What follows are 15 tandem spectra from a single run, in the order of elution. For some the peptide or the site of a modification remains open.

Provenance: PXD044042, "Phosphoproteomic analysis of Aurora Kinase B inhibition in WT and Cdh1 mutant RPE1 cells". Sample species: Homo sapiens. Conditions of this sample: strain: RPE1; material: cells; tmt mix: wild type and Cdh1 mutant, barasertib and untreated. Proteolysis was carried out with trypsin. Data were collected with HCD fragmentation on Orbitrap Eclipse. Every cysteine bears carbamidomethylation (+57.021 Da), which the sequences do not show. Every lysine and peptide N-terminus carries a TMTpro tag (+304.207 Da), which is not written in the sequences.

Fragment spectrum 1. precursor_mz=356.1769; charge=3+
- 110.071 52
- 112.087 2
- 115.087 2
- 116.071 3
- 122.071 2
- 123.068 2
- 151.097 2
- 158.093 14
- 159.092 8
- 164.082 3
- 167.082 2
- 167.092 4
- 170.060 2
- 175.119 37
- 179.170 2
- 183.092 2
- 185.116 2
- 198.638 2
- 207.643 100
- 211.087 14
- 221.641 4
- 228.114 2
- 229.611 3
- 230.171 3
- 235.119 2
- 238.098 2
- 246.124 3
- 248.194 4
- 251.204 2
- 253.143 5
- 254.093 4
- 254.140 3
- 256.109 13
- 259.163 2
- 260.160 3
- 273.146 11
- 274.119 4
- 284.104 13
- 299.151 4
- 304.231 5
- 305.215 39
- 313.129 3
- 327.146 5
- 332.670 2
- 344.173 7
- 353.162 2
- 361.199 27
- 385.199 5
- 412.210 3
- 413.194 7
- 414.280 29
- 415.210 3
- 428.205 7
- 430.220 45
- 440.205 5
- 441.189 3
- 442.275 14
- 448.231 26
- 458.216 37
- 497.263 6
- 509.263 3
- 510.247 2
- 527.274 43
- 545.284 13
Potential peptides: no reliable match

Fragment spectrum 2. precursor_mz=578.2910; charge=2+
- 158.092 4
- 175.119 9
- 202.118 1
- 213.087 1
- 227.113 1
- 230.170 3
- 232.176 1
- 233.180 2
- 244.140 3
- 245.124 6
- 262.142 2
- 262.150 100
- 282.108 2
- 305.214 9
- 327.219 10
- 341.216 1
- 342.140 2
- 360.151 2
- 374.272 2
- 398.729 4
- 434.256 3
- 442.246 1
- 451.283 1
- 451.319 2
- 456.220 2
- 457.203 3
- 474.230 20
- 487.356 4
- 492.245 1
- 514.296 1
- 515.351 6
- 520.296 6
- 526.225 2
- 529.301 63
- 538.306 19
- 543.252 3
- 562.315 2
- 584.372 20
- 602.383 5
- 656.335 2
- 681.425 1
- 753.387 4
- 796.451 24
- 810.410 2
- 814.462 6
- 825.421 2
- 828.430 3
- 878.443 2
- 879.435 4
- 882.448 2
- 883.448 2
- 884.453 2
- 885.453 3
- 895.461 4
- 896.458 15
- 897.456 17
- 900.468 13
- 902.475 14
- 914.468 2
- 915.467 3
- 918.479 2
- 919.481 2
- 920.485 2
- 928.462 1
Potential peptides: {"SQQMDSR": "long shot, 25%"}
Assignments:
mz,ion
262.150,y2
305.214,tag ion
175.119,y1
245.124,y2-17
520.296,b2
158.092,y1-17
244.140,y2-18
360.151,y3-17

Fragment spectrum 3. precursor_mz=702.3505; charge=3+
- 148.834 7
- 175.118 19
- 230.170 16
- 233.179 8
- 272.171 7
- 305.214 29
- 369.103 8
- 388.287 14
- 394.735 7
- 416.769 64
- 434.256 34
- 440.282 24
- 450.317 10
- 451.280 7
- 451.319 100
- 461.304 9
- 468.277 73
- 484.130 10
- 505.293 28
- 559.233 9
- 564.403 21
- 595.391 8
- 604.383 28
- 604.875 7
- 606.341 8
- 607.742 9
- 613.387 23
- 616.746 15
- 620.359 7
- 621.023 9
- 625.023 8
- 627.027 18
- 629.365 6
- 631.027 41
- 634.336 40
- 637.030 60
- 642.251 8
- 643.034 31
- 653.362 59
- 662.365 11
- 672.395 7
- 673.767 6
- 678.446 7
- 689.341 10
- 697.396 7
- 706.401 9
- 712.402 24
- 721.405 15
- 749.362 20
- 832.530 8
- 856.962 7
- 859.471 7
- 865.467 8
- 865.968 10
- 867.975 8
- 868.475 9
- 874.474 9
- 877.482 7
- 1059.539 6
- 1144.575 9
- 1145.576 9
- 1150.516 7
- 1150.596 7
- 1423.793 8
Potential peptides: no confident match

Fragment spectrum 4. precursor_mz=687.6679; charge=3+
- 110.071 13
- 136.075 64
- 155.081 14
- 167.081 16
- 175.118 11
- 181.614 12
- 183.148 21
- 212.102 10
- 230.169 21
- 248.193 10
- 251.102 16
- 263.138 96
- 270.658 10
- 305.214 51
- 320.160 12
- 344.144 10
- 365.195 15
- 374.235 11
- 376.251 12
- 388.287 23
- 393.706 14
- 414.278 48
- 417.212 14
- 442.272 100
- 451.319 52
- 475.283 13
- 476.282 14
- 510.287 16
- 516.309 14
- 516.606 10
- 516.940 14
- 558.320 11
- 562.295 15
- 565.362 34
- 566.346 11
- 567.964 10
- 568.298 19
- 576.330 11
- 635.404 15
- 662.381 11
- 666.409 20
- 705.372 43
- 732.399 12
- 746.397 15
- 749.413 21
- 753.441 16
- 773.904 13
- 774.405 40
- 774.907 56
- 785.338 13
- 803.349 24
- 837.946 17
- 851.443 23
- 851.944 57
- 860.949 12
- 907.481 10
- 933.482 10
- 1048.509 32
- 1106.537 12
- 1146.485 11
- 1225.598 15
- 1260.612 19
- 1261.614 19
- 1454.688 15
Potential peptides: unassigned

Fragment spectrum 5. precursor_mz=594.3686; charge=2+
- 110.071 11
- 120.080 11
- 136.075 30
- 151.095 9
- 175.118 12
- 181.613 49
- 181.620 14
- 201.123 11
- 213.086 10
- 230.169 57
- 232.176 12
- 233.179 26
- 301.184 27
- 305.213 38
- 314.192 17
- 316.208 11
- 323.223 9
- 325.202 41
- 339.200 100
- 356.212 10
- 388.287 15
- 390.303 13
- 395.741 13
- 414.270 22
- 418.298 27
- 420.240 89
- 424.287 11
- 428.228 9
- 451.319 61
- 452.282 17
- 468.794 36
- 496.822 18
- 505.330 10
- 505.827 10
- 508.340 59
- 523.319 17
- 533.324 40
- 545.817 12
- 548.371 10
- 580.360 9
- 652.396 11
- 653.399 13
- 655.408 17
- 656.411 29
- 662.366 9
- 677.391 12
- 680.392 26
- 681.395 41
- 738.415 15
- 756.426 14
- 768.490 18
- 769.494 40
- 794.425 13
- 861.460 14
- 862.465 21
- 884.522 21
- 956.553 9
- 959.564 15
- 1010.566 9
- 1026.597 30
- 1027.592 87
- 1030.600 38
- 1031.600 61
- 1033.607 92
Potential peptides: no confident match

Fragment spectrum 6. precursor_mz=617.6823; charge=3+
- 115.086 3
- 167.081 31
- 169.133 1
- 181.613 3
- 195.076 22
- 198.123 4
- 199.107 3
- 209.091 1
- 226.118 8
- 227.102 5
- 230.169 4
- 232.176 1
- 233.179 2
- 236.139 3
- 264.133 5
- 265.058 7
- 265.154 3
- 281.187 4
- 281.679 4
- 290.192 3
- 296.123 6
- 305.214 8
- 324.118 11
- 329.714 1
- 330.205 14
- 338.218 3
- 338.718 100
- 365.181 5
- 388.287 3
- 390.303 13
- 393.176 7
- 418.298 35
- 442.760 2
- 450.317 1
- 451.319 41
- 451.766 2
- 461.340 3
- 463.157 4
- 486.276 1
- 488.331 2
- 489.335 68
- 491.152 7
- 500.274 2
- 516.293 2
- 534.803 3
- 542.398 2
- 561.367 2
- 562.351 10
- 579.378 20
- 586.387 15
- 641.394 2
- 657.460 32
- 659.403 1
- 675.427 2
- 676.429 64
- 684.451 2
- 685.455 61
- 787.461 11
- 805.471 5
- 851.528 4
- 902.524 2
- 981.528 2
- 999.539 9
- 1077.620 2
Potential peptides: unidentified

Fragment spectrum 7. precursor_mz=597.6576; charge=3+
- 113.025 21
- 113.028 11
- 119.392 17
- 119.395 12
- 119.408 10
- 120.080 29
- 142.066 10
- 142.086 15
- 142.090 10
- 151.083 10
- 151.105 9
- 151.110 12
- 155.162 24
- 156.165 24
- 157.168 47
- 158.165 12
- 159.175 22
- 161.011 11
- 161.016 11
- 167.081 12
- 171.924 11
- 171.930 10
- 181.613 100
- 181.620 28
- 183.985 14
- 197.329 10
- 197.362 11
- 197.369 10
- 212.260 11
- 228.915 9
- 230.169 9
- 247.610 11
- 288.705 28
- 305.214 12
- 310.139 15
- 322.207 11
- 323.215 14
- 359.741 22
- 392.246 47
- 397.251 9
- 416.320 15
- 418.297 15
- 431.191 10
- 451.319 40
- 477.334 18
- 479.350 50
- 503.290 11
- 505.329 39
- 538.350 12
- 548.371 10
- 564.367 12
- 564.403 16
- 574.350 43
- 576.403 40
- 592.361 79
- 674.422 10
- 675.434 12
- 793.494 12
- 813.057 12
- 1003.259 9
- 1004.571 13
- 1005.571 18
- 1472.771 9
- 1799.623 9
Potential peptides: unidentified

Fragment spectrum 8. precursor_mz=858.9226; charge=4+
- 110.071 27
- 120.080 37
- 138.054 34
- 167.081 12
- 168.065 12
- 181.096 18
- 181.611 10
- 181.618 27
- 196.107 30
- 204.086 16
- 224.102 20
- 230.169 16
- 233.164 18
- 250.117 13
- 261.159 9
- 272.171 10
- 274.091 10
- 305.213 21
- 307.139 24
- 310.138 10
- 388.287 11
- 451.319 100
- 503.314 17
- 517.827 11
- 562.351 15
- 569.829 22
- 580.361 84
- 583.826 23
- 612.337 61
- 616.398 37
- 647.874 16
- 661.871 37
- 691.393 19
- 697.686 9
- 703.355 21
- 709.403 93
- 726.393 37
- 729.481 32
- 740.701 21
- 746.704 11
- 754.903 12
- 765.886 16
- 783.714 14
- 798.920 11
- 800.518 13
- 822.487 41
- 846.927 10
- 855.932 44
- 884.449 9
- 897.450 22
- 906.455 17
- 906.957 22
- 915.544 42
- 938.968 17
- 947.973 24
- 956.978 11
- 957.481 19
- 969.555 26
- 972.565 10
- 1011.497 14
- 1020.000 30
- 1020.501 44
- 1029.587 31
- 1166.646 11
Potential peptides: {"INSDYLRDGINMPTVCTSGCLSFPSAPR": "toss-up, 55%"}
Assignments:
mz,ion
726.393,b10^2
120.080,imm. F
583.826,b7^2
305.213,tag ion
1166.646,b7
272.171,y2

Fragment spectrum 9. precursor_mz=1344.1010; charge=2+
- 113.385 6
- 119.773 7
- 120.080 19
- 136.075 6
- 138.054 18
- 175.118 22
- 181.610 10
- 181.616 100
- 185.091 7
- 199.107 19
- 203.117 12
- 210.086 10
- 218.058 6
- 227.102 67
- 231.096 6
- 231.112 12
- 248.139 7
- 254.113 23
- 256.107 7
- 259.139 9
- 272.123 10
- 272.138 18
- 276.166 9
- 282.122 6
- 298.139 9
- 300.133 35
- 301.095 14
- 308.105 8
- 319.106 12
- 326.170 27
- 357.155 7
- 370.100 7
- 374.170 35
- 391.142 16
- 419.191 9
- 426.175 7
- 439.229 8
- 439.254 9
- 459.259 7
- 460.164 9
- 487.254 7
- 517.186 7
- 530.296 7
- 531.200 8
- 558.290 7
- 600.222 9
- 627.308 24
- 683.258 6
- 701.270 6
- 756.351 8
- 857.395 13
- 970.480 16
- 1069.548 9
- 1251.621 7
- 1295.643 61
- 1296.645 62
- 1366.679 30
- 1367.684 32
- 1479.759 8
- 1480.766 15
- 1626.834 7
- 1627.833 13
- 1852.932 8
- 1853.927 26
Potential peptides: no reliable match

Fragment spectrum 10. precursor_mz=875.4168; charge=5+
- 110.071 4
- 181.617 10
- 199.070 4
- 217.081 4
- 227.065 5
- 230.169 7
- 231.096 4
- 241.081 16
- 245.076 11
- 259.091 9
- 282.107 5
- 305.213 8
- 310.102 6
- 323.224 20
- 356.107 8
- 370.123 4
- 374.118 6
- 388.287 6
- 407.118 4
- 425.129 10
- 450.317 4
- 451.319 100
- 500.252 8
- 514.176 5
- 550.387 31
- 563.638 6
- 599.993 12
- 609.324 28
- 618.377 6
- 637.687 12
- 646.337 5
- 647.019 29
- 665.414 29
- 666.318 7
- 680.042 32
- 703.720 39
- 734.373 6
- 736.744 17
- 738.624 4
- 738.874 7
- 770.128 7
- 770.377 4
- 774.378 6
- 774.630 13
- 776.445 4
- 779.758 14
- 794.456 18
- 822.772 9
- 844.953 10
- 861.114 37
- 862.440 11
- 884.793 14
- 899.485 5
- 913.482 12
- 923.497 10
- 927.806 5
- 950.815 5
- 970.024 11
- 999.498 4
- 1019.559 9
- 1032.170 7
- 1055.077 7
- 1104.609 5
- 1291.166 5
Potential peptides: not identified

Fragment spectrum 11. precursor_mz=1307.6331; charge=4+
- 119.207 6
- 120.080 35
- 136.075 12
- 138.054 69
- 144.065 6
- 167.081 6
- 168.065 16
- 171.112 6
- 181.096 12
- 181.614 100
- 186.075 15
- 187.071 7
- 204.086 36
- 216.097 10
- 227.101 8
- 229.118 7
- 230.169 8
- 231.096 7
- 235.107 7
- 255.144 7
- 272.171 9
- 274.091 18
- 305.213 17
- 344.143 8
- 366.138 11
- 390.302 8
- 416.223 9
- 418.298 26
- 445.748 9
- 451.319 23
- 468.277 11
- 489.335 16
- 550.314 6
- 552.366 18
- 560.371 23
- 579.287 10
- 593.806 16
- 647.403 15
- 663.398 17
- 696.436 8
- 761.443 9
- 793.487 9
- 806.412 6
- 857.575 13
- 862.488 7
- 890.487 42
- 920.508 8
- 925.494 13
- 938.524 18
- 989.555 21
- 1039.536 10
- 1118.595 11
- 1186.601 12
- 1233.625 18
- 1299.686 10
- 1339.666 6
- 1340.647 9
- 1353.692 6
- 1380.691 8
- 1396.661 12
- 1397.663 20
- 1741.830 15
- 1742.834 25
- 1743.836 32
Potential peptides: unassigned

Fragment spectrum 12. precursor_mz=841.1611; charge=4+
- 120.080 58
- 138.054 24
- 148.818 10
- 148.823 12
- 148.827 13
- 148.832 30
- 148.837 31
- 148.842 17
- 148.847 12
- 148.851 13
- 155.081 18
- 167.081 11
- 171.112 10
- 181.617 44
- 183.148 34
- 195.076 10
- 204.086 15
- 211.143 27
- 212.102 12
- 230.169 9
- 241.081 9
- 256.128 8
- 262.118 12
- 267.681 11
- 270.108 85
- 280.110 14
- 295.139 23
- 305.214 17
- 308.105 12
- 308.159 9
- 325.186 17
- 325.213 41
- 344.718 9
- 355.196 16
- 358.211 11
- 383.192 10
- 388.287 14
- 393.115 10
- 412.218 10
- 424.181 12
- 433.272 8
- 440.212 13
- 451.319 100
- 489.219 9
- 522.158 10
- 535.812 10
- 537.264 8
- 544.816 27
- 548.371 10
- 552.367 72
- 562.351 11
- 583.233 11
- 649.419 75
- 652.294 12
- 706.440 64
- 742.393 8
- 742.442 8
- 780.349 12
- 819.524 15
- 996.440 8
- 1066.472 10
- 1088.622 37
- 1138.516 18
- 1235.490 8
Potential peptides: none found

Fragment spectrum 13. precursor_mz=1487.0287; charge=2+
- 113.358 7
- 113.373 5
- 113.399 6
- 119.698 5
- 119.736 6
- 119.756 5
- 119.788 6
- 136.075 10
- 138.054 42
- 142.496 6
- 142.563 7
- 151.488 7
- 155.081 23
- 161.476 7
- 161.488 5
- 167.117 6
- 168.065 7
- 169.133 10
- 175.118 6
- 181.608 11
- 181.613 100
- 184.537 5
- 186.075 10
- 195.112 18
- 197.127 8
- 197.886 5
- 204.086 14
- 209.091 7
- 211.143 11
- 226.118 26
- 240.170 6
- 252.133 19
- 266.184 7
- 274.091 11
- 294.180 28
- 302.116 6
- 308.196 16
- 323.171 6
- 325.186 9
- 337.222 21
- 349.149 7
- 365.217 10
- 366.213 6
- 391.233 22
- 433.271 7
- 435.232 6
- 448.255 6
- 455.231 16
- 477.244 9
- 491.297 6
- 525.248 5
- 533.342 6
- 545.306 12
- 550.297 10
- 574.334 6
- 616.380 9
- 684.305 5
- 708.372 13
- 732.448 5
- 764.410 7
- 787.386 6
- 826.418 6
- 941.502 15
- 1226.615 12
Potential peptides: no confident match

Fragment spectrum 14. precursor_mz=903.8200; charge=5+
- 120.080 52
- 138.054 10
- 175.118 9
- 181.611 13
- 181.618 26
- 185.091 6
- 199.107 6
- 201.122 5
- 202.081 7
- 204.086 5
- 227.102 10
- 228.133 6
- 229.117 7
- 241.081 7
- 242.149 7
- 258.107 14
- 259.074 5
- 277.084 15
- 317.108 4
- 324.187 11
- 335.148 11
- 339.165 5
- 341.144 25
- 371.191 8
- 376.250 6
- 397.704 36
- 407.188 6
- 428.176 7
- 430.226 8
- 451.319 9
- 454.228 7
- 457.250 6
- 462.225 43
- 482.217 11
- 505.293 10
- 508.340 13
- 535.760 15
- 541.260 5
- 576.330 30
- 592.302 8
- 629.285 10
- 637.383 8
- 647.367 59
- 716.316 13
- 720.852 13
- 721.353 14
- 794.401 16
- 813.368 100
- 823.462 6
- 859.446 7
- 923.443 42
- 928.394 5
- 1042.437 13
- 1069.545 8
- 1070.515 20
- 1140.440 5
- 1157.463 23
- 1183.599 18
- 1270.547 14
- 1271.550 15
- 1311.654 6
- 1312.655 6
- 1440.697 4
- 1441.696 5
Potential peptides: unassigned

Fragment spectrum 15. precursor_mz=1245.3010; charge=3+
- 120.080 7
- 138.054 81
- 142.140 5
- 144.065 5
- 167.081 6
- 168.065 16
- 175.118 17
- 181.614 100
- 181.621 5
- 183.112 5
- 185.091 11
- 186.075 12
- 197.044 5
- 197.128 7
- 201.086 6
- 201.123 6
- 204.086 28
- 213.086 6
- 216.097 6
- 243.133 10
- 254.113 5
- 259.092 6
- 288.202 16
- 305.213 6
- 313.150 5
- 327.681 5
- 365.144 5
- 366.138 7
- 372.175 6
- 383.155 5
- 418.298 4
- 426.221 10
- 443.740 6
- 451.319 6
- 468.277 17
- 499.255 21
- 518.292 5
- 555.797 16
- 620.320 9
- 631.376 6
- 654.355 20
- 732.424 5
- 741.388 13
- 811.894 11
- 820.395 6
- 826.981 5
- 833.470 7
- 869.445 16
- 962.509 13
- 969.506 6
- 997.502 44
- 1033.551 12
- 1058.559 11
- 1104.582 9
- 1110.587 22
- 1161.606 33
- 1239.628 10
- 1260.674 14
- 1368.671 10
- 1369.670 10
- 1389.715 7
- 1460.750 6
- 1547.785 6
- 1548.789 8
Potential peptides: unknown
Part of the spectrum fits: YWSQQIEESTTVVTTQSAEVGAAETTLTELR (3+), giving y1 175.118, y2 288.202, y4 518.292, y5 631.376, b2 654.355, y6 732.424, b3 741.388, y7 833.470, b4 869.445, y8 962.509, b5 997.502, y9 1033.551, b6 1110.587, y11 1161.606, b7 1239.628, y12 1260.674, b8 1368.671, y13 1389.715, y14 1460.750, y15 1547.785